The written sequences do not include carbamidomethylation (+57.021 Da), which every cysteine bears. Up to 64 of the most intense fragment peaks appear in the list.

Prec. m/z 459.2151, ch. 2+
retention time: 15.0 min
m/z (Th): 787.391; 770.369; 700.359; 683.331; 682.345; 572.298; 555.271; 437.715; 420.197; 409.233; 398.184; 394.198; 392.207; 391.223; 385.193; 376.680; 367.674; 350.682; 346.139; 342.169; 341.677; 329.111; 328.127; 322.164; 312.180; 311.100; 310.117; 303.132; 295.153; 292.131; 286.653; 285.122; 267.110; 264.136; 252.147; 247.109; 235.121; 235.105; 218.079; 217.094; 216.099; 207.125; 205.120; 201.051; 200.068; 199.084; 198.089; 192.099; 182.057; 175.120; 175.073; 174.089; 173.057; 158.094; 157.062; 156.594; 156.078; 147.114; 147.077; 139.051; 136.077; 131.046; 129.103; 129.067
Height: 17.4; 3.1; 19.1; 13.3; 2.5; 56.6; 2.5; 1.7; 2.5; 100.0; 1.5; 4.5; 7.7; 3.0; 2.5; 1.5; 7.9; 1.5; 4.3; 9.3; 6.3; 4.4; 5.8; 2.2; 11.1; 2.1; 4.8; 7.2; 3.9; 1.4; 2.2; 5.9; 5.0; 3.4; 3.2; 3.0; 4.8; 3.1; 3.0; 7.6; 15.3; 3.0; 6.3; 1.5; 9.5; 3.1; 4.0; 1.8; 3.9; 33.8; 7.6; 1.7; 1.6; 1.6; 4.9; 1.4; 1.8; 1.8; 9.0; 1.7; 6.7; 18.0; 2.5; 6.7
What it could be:
1. (+43.01)-SSQYPHR, probability 90%
Chemical formula: C38H56N14O13
Calculated mass: 916.4151 Da
Mass error: +0.6 ppm
Bond coverage: 6 of 6
Annotated peaks:
* 131.046 = b1
* 136.077 = Imm-Y
* 158.094 = y1-NH3
* 175.120 = y1
* 198.089 = internal SQ-H2O
* 200.068 = b2-H2O
* 207.125 = internal PH-CO
* 216.099 = internal SQ
* 218.079 = b2
* 235.121 = internal PH
* 264.136 = internal QY-CO
* 286.653 = y4++
* 292.131 = internal QY
* 295.153 = y2-NH3
* 312.180 = y2
* 328.127 = b3-H2O
* 329.111 = b3-NH3
* 342.169 = y5-NH3++
* 346.139 = b3
* 350.682 = y5++
* 385.193 = y6-H2O++
* 391.223 = y3-H2O
* 392.207 = y3-NH3
* 394.198 = y6++
* 398.184 = internal YPH
* 409.233 = y3
* 555.271 = y4-NH3
* 572.298 = y4
* 683.331 = y5-NH3
* 700.359 = y5
* 770.369 = y6-NH3
* 787.391 = y6

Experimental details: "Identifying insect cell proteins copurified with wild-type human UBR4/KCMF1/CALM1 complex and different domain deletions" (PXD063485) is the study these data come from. The sample was prepared from Trichoplusia ni. enzyme=trypsin. Precursors were fragmented using HCD; instrument: Orbitrap Exploris 480.